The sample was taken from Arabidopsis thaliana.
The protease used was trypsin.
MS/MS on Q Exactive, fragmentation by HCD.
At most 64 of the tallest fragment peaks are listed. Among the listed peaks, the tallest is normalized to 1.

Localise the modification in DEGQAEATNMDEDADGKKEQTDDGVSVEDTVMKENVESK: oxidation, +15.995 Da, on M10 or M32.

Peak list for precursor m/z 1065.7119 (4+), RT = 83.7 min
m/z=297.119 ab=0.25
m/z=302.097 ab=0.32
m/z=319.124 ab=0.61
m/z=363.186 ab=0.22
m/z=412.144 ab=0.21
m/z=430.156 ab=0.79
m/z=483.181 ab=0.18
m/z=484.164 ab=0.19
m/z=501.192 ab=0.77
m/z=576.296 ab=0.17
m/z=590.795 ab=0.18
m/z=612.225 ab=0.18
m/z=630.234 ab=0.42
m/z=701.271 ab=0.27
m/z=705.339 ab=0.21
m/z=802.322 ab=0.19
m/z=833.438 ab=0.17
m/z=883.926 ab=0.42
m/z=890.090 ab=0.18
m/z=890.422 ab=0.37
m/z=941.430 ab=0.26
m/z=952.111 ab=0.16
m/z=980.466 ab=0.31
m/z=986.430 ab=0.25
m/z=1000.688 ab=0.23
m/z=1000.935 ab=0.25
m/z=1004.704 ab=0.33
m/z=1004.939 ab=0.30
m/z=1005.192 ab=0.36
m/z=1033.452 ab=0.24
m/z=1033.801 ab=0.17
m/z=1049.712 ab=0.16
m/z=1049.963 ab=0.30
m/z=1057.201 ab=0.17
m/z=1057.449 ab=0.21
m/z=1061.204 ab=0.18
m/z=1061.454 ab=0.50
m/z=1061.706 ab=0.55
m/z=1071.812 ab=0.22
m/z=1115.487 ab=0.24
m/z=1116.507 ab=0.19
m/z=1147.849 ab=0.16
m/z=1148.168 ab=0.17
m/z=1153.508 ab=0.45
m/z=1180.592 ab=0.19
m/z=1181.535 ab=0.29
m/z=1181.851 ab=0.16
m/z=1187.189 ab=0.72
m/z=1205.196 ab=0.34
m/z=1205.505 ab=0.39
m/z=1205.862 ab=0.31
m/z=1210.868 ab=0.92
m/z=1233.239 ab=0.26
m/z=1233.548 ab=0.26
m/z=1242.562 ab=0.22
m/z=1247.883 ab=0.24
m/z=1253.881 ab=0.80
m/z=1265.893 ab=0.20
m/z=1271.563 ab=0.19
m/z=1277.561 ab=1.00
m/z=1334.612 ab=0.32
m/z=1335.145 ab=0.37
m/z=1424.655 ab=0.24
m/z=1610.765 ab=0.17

The modification is assigned to M32: DEGQAEATNMDEDADGKKEQTDDGVSVEDTVM[+15.9949]KENVESK. Fits M32, not M10: y(16)(2+) at 883.926, y(17)(2+) at 941.430 and y(8) at 980.466.

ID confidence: very high
Explained peaks:
363.186	y(3)
576.296	y(5)
705.339	y(6)
833.438	y(7)
980.466	y(8)
1180.592	y(10)
590.795	y(10)(2+)
1424.655	y(12)
1610.765	y(14)
883.926	y(16)(2+)
941.430	y(17)(2+)
890.090	y(24)(3+)
952.111	y(26)(3+)
1071.812	y(29)(3+)
1115.487	y(30)(3+)
1153.508	y(31)(3+)
1187.189	y(32)(3+)
1210.868	y(33)(3+)
1253.881	y(34)(3+)
1277.561	y(35)(3+)
302.097	b(3)
430.156	b(4)
501.192	b(5)
630.234	b(6)
701.271	b(7)
802.322	b(8)
1233.548	y(22)-NH3(2+)
412.144	b(4)-H2O
483.181	b(5)-H2O
484.164	b(5)-NH3
612.225	b(6)-H2O
1049.712	prec-CH4SO(4+)
1061.204	prec-H2O(4+)
1061.454	prec-NH3(4+)
890.422	y(24)(3+)+i
1049.963	prec-CH4SO(4+)+i
1061.706	prec-NH3(4+)+i